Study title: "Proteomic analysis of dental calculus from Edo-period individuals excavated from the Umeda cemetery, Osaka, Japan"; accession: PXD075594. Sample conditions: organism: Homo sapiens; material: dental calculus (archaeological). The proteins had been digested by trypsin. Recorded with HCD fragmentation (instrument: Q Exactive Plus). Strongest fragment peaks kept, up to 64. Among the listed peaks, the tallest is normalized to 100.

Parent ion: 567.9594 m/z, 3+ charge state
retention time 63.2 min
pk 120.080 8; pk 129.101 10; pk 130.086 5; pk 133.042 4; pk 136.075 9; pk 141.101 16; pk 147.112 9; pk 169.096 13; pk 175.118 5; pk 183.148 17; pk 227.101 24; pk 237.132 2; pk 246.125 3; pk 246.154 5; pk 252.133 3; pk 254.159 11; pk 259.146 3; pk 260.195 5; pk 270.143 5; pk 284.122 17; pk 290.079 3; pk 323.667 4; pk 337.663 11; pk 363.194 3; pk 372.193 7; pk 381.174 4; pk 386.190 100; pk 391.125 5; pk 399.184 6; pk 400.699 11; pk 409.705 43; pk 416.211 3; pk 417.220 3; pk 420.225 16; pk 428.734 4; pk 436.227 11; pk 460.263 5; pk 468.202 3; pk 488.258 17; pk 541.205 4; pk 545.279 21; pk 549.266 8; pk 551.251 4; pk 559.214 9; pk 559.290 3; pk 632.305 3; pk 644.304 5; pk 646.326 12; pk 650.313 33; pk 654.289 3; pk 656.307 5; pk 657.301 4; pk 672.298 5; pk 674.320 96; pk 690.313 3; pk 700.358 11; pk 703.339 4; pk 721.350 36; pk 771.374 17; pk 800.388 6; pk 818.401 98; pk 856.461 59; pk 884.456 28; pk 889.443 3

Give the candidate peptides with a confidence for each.
PRYAGEPIPATEC(cam)LK
How sure: confident, 99%

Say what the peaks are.
y(1)-18	129.10
y(1)-17	130.09
immonium C(cam)	133.04
immonium Y	136.08
internal-PA-28	141.10
y(1)	147.11
internal-PA	169.10
internal-EP	227.10
b(2)-17	237.13
internal-PAT-18	252.13
b(2)	254.16
y(2)	260.20
internal-PAT	270.14
internal-GEP	284.12
internal-EC(cam)	290.08
b(6)^2	337.66
b(7)^2	386.19
internal-TEC(cam)	391.13
internal-PATE	399.18
y(7)-18^2	400.70
y(7)^2	409.71
b(3)	417.22
y(3)	420.23
a(4)	460.26
b(4)	488.26
b(5)	545.28
y(4)	549.27
internal-PATEC(cam)	559.21
y(5)-18	632.31
a(6)	646.33
y(5)	650.31
b(6)-18	656.31
b(6)-17	657.30
internal-PATEC(cam)L	672.30
b(6)	674.32
y(6)-18	703.34
y(6)	721.35
b(7)	771.37
y(7)-18	800.39
y(7)	818.40
a(8)	856.46
b(8)	884.46

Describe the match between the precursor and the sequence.
The calculated m/z is 567.9591, so the error is +0.5 ppm.

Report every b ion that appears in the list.
b2, b3, b4, b5, b6, b7 and b8.

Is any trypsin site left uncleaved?
Count: 1. Location: after R2.